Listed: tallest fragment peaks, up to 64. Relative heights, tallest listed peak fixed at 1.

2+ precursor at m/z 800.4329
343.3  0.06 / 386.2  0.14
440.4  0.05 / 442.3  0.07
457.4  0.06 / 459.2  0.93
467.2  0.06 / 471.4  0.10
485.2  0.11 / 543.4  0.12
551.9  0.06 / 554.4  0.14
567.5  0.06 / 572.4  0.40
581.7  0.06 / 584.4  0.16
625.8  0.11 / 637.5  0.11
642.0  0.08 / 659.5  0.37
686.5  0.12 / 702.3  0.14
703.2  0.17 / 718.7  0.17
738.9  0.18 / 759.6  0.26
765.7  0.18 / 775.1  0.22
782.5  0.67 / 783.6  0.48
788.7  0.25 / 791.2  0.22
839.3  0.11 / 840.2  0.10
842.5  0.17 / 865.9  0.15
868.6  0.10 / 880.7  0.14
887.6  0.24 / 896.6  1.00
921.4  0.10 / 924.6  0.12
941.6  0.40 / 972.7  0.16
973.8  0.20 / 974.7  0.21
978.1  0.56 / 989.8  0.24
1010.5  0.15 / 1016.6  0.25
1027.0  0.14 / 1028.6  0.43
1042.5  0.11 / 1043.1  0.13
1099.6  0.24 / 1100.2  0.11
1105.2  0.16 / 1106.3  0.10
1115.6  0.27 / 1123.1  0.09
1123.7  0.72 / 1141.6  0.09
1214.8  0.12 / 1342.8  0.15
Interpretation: (+57.02)-SLGAVVEEVSLPNTK (confidence 0.75)
Observed mass: 1598.851 Da
Fragment matches:
y4: 459.2
y5 +L: 572.4
y6 +S: 659.5
y8 +EV: 887.6
y9 +E: 1016.6
y10 +V: 1115.6
y11 +V: 1214.8
y13 +GA: 1342.8
b4: 386.2
b5 +V: 485.2
b6 +V: 584.4
b8 +EE: 842.5
b9 +V: 941.6
b10 +S: 1028.6
b11 +L: 1141.6
y4-17: 442.3
y5-18: 554.4
b6-17: 567.5
b10-18: 1010.5
b11-18: 1123.7
a5: 457.4

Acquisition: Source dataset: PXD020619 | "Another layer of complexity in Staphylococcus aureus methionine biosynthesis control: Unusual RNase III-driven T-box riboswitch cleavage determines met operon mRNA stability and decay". Sampled organism(s): Staphylococcus aureus subsp. aureus str. Newman. Conditions of this sample: strain: Newman; material: cells; medium: chemically defined medium without methionine; treatment: methionine addition after methionine deprivation; dose: 10 mM methionine. Digest: trypsin. Fragment m/z values are accurate only to about 0.5.